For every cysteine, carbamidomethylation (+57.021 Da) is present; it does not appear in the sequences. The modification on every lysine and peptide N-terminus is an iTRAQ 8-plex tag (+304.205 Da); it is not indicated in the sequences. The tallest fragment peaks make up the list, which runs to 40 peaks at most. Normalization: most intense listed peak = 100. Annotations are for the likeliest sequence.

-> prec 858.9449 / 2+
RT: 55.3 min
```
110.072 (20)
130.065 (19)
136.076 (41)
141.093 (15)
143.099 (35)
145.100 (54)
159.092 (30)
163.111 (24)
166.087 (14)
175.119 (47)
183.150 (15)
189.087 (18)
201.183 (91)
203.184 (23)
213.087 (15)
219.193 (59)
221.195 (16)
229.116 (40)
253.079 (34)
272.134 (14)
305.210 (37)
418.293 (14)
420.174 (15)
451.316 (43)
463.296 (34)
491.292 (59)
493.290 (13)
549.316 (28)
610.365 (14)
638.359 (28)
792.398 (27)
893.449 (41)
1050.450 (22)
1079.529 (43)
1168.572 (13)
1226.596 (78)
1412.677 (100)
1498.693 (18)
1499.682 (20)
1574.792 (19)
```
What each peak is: y1 = 175.119, y4 = 549.316, y7 = 792.398, y8 = 893.449, y9 = 1079.529, y10 = 1226.596, b1 = 491.292, b2 = 638.359, b7 = 1168.572, y2-NH3 = 272.134, a1 = 463.296, a2 = 610.365, imm. W = 159.092
Peptide candidates: {"WFWTGGEIFNR": "very high, 99%"}
PTMs: only the fixed ones
Chemical formula: C76[13C]7H113N20[15N]O19
Theoretical neutral mass: 1715.8727 Da
Bond coverage: 6 of 10
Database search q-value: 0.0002
From protein: C-type lectin protein (C7M84_004964, A0A423TJ07)
Protein's organism: Penaeus vannamei
Neutral mass: 1715.875 Da

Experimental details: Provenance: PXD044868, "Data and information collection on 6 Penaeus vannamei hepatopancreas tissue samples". The sample analysed here came from Penaeus vannamei. Experimental condition: material: hepatopancreas; treatment: white spot syndrome virus infection; time: 12 h post infection. Protease for the digest: trypsin. Acquisition instrument: Q Exactive HF.